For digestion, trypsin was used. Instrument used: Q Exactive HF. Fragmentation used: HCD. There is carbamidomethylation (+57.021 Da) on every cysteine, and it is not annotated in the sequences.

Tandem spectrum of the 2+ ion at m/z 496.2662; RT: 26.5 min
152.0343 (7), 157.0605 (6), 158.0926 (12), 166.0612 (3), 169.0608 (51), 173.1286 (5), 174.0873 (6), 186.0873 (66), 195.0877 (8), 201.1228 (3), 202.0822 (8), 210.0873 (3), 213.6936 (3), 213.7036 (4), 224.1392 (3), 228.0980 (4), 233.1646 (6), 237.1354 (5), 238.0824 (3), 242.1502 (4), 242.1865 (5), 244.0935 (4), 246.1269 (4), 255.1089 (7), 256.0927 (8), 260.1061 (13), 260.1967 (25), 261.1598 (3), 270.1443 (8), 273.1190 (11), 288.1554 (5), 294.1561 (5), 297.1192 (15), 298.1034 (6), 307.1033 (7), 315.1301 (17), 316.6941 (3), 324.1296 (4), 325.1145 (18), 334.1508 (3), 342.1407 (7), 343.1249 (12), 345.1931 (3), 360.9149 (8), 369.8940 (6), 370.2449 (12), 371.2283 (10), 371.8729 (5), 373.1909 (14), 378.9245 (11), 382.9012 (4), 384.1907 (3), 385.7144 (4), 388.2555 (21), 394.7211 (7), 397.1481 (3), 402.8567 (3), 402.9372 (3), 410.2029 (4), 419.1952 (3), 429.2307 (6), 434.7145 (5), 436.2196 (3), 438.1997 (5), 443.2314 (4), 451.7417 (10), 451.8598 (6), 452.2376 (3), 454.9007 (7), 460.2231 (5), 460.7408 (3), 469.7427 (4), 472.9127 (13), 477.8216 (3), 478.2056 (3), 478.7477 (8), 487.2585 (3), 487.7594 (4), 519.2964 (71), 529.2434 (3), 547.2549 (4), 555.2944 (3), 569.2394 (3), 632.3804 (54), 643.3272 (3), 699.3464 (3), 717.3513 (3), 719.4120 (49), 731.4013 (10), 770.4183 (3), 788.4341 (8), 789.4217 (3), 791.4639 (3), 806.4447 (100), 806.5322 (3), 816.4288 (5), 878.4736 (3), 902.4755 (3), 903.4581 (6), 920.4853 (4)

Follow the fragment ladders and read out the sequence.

The neutral mass is 990.518 Da for the 2+ precursor at m/z 496.2662.

y-ion series, C-terminus onward, starting at 19.018 (water plus a proton):
y2 260.1967: +241.1789 = tentatively K + L/I, order unknown
y3 388.2555: +128.0588 = Q
y4 519.2964: +131.0409 = M
y5 632.3804: +113.0840 = L/I
y6 719.4120: +87.0316 = S
y7 806.4447: +87.0327 = S
y8 920.4853: +114.0406 = N
Last y -> MH+ (whole peptide): 71.04 = A

Take a proton (1.007) as the start and read the b series from the N-terminus:
b2 186.0873: +185.0800 = tentatively A + N, or G + Q, order unknown
b3 273.1190: +87.0317 = S

Result: ANSSLMQ[gap 241.1789], incomplete where a mass is shown. I and L are not distinguished.

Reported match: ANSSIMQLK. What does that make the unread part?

241.1789: LK, 241.179 by calculation
The whole peptide comes to 990.517 Da, against 990.518 measured.

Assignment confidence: very strong, 99%
Fragment assignments: 158.09 a2 | 169.06 b2-NH3 | 173.13 int. SI-CO | 174.09 int. NS-CO | 186.09 b2 | 201.12 int. SI | 202.08 int. NS | 242.15 int. QL | 242.19 y2-H2O | 255.11 b3-H2O | 256.09 b3-NH3 | 260.11 int. MQ | 260.20 y2 | 270.14 int. SSI-H2O | 273.12 b3 | 288.16 int. SSI | 316.69 y5^2+ | 342.14 b4-H2O | 343.12 b4-NH3 | 370.24 y3-H2O | 371.23 y3-NH3 | 373.19 int. IMQ | 388.26 y3 | 394.72 y7-H2O^2+ | 419.20 int. SSIM | 451.74 y8-H2O^2+ | 452.24 y8-NH3^2+ | 460.22 int. SIMQ | 487.26 p-H2O^2+ | 519.30 y4 | 632.38 y5 | 719.41 y6 | 788.43 y7-H2O | 789.42 y7-NH3 | 806.44 y7 | 902.48 y8-H2O | 903.46 y8-NH3 | 920.49 y8